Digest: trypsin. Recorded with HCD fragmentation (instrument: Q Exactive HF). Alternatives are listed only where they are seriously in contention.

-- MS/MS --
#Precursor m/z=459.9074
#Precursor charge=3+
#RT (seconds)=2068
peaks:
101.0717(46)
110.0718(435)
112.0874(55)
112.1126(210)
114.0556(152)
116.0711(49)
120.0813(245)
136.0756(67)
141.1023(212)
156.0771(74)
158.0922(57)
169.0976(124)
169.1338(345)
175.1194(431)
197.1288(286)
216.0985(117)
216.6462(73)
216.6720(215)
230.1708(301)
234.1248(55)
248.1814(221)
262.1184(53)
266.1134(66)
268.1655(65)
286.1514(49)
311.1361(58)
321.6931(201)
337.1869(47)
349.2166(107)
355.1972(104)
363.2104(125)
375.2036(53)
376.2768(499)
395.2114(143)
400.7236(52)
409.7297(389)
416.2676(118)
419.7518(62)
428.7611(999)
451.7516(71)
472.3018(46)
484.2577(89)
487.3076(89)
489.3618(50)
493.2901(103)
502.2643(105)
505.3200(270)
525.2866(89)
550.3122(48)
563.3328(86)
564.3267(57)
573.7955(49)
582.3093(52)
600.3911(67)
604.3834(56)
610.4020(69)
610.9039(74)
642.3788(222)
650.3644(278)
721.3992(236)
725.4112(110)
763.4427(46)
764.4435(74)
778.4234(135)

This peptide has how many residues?
Length: 9 residues.

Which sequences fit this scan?
[+42.0106]-ATNFLM[+15.9949]HEK[+229.1629] (0.99)

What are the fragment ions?
y1 at 376.28 | y2 at 505.32 | y3 at 642.38 | y3++ at 321.69 | y4++ at 395.21 | y5++ at 451.75 | y6++ at 525.29 | y7++ at 582.31 | b1 at 114.06 | y2-H2O at 487.31 | y4-CH4SO at 725.41 | y4-CH4SO++ at 363.21 | y5-CH4SO++ at 419.75 | y6-CH4SO++ at 493.29 | y7-CH4SO++ at 550.31 | y7-NH3++ at 573.80 | b3-H2O at 311.14 | internal NFL at 375.20 | Imm-H at 110.07 | Imm-F at 120.08 | intact tag at 230.17

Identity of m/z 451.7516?
The peak at m/z 451.7516 is y5++: the last 5 residues (LMHEK), charge 2+.

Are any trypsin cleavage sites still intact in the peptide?
There are none.